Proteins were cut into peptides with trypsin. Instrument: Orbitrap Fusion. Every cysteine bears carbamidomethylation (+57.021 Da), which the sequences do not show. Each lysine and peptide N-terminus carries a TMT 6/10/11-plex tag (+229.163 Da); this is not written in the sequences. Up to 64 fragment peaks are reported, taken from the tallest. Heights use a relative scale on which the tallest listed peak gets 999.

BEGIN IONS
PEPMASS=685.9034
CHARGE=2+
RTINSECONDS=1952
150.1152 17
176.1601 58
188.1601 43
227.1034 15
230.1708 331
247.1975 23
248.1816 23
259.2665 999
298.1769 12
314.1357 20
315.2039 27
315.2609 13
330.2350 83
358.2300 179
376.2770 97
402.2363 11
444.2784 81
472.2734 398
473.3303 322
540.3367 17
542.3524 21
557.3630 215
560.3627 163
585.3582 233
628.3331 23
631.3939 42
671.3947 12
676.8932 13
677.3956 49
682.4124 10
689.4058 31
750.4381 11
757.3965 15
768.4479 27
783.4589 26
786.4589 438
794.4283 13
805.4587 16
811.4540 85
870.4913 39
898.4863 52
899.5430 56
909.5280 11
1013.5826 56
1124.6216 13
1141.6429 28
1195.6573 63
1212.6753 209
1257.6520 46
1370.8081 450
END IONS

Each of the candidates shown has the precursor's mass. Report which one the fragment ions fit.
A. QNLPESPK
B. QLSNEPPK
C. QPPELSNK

Option A.

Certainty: 0.99
Marked peaks: 227.1034 is internal PE | 230.1708 is tag ion | 314.1357 is internal PES | 330.2350 is a1 | 358.2300 is b1 | 376.2770 is y1 | 444.2784 is a2 | 472.2734 is b2 | 473.3303 is y2 | 542.3524 is y3-H2O | 557.3630 is a3 | 560.3627 is y3 | 585.3582 is b3 | 671.3947 is y4-H2O | 677.3956 is precursor-NH3^2 | 682.4124 is b4 | 689.4058 is y4 | 768.4479 is y5-H2O | 783.4589 is a5 | 786.4589 is y5 | 794.4283 is b5-NH3 | 811.4540 is b5 | 870.4913 is a6 | 898.4863 is b6 | 899.5430 is y6 | 1013.5826 is y7 | 1370.8081 is precursor